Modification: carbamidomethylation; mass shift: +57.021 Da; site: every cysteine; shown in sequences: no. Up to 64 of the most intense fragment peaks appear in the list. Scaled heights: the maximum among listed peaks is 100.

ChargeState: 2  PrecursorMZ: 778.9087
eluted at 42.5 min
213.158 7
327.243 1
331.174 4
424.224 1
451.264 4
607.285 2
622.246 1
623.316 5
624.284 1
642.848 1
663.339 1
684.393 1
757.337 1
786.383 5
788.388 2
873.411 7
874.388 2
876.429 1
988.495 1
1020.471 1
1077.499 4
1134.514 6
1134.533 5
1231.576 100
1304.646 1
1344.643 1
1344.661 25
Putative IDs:
#1 IVLPGGFSYGDYLR - very strong
PTMs: none; Molecular formula: C74H109N17O20; Bonds covered: 9 of 13; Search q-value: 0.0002; Organism: Caulobacter vibrioides; Order taken from the database: I1-V2, G10-D11, Y12-R14
Interpreted peaks:
m/z 213.16: b2
m/z 451.26: y3
m/z 607.29: y11-H2O(2+)
m/z 623.32: y5
m/z 786.38: y6
m/z 873.41: y7
m/z 1020.47: y8
m/z 1077.50: y9
m/z 1134.51: y10
m/z 1231.58: y11
m/z 1344.66: y12

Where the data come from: Species of origin: Caulobacter vibrioides NA1000. Recorded for this sample: strain: NA1000; material: whole cells. Enzyme used for proteolysis: trypsin. Data acquired on timsTOF Pro.